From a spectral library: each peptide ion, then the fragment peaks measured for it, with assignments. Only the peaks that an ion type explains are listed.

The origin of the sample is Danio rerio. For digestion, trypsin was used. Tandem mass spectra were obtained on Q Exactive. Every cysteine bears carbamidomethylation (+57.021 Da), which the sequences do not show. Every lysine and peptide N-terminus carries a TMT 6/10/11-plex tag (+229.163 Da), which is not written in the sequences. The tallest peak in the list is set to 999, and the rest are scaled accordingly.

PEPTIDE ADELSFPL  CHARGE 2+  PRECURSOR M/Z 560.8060
120.081 [486] <immonium F>
229.155 [999] <y2>
230.170 [259] <tag ion>
301.208 [94] <b1>
416.234 [434] <b2>
517.281 [183] <a3>
545.277 [547] <b3>
630.367 [130] <a4>
658.361 [386] <b4>
717.398 [214] <a5>
727.383 [321] <b5-H2O>
745.392 [195] <b5>
Reliability: confident, 99%

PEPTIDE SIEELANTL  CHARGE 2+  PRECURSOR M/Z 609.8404
102.056 [46] <immonium E>
186.087 [33] <int(AN)>
215.139 [53] <y2-H2O>
230.171 [138] <tag ion>
233.150 [46] <y2>
317.203 [133] <b1>
329.182 [29] <y3-H2O>
330.167 [78] <y3-NH3>
402.291 [49] <a2>
430.287 [166] <b2>
531.334 [32] <a3>
559.329 [362] <b3>
660.378 [182] <a4>
688.372 [999] <b4>
773.463 [146] <a5>
801.458 [294] <b5>
872.495 [152] <b6>
Reliability: confident, 99%

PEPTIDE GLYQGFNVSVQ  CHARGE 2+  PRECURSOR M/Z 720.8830
120.081 [999] <immonium F>
136.076 [273] <immonium Y>
147.077 [750] <y1>
230.171 [695] <tag ion>
400.277 [216] <b2>
691.399 [351] <b4>
748.425 [574] <b5>
1009.533 [262] <b7>
Reliability: confident, 99%

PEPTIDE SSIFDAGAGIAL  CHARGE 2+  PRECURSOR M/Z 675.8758
132.102 [129] <y1>
230.172 [195] <tag ion>
404.236 [176] <b2>
517.322 [195] <b3>
664.390 [178] <b4>
779.416 [999] <b5>
907.475 [642] <b7>
1035.537 [209] <b9>
Reliability: confident, 99%

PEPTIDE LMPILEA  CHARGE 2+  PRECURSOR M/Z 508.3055
102.056 [78] <immonium E>
201.087 [136] <y2-H2O>
230.170 [279] <tag ion>
315.259 [131] <a1>
343.254 [774] <b1>
474.295 [999] <b2>
571.349 [95] <b3>
656.438 [140] <a4>
684.431 [388] <b4>
797.517 [87] <b5>
Reliability: confident, 99%